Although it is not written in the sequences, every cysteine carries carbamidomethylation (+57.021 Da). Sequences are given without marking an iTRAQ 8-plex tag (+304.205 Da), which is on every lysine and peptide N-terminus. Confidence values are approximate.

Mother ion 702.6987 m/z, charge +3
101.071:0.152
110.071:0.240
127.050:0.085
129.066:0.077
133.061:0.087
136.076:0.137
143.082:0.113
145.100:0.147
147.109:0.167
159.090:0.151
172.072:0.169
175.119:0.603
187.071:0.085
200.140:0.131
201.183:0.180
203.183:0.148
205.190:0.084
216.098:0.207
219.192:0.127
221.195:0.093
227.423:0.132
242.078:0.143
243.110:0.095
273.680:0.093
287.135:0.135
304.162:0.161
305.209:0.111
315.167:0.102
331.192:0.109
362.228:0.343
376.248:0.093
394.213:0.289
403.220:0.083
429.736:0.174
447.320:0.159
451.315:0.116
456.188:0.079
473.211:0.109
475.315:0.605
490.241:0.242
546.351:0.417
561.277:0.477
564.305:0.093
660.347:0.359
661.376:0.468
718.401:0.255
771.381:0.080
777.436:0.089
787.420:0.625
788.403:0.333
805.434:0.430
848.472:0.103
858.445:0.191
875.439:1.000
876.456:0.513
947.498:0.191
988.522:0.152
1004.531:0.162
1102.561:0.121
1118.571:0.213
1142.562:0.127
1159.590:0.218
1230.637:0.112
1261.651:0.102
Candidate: GLADGSAAGNLSQVAWER, probability 0.99
Modified residues: only the fixed ones
Chemical formula: C83[13C]7H144N27[15N]O30
Monoisotopic mass: 2105.0808 Da
Intensity explained: 74%
Neutral mass: 2105.074 Da
Labelled peaks: 101.071 imm(Q); 129.066 int. AG; 143.082 int. AA; 159.090 imm(W); 172.072 int. GN; 175.119 y1; 187.071 int. AD; 216.098 int. SQ; 243.110 int. AGN; 287.135 y2-NH3; 304.162 y2; 315.167 int. NLS; 362.228 b1; 447.320 a2; 473.211 y3-NH3; 475.315 b2; 490.241 y3; 546.351 b3; 561.277 y4; 660.347 y5; 661.376 b4; 718.401 b5; 771.381 y6-NH3; 777.436 a6; 787.420 b6-H2O; 788.403 y6; 805.434 b6; 848.472 a7; 875.439 y7; 876.456 b7; 947.498 b8; 988.522 y8; 1004.531 b9; 1102.561 y9; 1118.571 b10; 1142.562 y10-NH3; 1159.590 y10; 1230.637 y11

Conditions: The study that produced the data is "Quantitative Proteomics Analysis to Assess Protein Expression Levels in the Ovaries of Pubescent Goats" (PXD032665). The sample under study is from Capra hircus. Recorded for this sample: strain: Anhui white goat; material: ovary; itraq mix: prepubertal and pubertal ovaries. The peptides come from proteins digested with trypsin. The instrument in this experiment was Q Exactive HF.